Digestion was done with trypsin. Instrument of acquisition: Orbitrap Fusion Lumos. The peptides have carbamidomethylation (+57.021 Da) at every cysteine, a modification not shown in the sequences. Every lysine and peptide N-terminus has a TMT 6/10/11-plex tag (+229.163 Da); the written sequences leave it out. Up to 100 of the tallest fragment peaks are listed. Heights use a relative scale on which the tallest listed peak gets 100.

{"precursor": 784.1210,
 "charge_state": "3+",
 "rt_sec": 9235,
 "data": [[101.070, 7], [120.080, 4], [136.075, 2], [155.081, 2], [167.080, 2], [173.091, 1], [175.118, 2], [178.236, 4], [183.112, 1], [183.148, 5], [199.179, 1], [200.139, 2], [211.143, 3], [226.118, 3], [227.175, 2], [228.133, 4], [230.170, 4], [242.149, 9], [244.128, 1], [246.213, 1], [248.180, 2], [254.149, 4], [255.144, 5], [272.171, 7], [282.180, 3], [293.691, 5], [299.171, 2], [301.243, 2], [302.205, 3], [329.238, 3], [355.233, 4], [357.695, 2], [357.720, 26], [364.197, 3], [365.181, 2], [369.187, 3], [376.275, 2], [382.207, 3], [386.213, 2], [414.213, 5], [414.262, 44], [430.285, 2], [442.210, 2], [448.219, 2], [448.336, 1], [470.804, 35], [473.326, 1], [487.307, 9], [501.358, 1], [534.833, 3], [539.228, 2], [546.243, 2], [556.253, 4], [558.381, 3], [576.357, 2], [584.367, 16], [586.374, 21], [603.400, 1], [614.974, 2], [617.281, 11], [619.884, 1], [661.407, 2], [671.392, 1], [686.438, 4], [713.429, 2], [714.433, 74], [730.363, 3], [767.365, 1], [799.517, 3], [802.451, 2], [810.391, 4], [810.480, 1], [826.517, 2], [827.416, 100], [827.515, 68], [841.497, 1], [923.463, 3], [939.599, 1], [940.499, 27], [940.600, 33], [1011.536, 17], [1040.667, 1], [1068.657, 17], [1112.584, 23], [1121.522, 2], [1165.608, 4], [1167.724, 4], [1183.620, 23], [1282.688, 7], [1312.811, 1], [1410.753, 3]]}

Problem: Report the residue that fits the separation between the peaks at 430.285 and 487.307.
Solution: A residue mass of 57.021, that of glycine (G), matches the observed gap of 57.022.

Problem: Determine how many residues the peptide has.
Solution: It contains 20 residues.

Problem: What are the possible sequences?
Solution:
* VTGVQLLQVATALPIACNPR, probability 0.99

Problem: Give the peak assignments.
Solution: 175.118 (y_1) | 272.171 (y_2) | 386.213 (y_3) | 546.243 (y_4) | 617.281 (y_5) | 730.363 (y_6) | 827.416 (y_7) | 414.213 (y_7^2) | 940.499 (y_8) | 1011.536 (y_9) | 1112.584 (y_10) | 1183.620 (y_11) | 1282.688 (y_12) | 1410.753 (y_13) | 329.238 (b_1) | 430.285 (b_2) | 487.307 (b_3) | 586.374 (b_4) | 714.433 (b_5) | 827.515 (b_6) | 940.600 (b_7) | 1068.657 (b_8) | 1167.724 (b_9) | 255.144 (y_2-NH3) | 369.187 (y_3-NH3) | 810.391 (y_7-NH3) | 1165.608 (y_11-H2O) | 301.243 (a_1) | 558.381 (a_4) | 686.438 (a_5) | 799.517 (a_6) | 1040.667 (a_8) | 155.081 (AT-H2O internal) | 173.091 (AT internal) | 183.148 (LP-CO internal) | 199.179 (LL-CO internal) | 200.139 (VQ-CO internal) | 211.143 (LP internal) | 226.118 (ATA-H2O internal) | 227.175 (LL internal) | 228.133 (VQ internal) | 242.149 (QL internal) | 244.128 (ATA internal) | 282.180 (ALP internal) | 299.171 (QVA internal) | 355.233 (QLL internal) | 442.210 (PIAC internal) | 556.253 (PIACN internal) | 101.070 (Q immonium) | 230.170 (cleaved tag)

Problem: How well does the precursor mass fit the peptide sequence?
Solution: The m/z should be 784.1208 in theory, so the error is +0.3 ppm.

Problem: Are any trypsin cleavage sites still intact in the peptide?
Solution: No missed cleavages.